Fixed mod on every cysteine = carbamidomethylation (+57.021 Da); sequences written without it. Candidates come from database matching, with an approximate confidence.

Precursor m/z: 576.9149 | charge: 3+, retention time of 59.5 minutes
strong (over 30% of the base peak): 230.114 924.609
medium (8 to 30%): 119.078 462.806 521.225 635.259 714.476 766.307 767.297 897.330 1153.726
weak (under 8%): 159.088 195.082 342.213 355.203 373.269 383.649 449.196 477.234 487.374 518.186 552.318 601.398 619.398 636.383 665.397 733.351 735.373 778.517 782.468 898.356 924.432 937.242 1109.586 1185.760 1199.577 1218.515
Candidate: IEFLDDVMMDACNR [probable]
Theoretical neutral mass: 1727.7317 Da | Precursor mass error: -5.1 ppm | Share of listed intensity explained: 13% | Backbone bonds with an ion: 5 of 13 | Observed mass: 1727.723 Da | Order taken from the database: I1-D6, D10-A11, C12-R14
Interpreted peaks: [(383.649, "y6^2"), (449.196, "y3"), (635.259, "y5"), (733.351, "b6"), (766.307, "y6"), (897.330, "y7")]

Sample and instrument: The digestion used trypsin.